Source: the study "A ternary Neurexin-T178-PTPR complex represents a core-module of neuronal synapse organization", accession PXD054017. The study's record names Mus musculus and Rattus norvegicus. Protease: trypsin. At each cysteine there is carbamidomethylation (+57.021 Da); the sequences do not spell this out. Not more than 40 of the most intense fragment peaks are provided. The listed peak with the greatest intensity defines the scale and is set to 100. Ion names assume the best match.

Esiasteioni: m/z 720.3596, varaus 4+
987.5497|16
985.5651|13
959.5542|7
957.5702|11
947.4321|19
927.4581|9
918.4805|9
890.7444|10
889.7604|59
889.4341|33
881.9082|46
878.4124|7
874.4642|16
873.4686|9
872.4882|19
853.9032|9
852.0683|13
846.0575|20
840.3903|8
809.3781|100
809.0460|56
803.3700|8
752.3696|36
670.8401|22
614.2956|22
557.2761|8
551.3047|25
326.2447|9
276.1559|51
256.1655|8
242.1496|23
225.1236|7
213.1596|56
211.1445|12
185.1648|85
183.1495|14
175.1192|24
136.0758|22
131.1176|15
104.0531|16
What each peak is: y1 +R at 175.1192 | y4 +GYR at 551.3047 | y4^2 at 276.1559 | y9^2 at 557.2761 | y10^2 +N at 614.2956 | y11^2 +I at 670.8401 | y12^2 +Y at 752.3696 | y15^2 +GSD at 881.9082 | y16^2 +M at 947.4321 | y21^3 at 809.0460 | y23^3 +LQ at 889.4341 | b2 +VI at 213.1596 | b3 +L at 326.2447 | b8 at 872.4882 | b9 +I at 985.5651 | a2 at 185.1648 | a9 at 957.5702 | internal-PL-CO at 183.1495 | internal-PL at 211.1445 | internal-LQ at 242.1496 | M immonium at 104.0531 | Y immonium at 136.0758 | y21^3 M+1 at 809.3781
Candidate peptides:
#1 VILQPLEGIMGSDYINANYVDGYRR, carrying a sodium ion in place of a proton (+21.982 Da) at an undetermined site, probability 90%
Observed mass: 2877.409 Da